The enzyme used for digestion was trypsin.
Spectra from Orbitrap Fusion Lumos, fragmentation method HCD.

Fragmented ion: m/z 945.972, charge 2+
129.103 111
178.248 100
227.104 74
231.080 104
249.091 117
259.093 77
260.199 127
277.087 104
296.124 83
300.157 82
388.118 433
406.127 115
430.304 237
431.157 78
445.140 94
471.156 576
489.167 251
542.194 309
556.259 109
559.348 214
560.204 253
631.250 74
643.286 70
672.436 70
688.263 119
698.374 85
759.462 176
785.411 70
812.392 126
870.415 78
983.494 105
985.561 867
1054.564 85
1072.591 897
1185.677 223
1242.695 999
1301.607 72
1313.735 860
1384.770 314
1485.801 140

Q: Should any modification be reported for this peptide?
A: Yes, report oxidation on M3.

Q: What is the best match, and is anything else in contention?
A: EEM[Oxidation]TAAGLSPESIEGILK (99%)

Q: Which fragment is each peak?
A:
y1-H2O 129.103
int PE 227.104
int M[Oxidation]T-H2O 231.080
int M[Oxidation]T 249.091
b2 259.093
y2 260.199
int EM[Oxidation] 277.087
int IEG 300.157
b3-H2O 388.118
b3 406.127
y4 430.304
b4-H2O 489.167
int PESIE 556.259
y5 559.348
b5-H2O 560.204
y6 672.436
b7-H2O 688.263
y7 759.462
y9 985.561
y10 1072.591
y11 1185.677
y12 1242.695
y13 1313.735
y14 1384.770

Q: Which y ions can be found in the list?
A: y2, y4, y5, y6, y7, y9, y10, y11, y12, y13 and y14.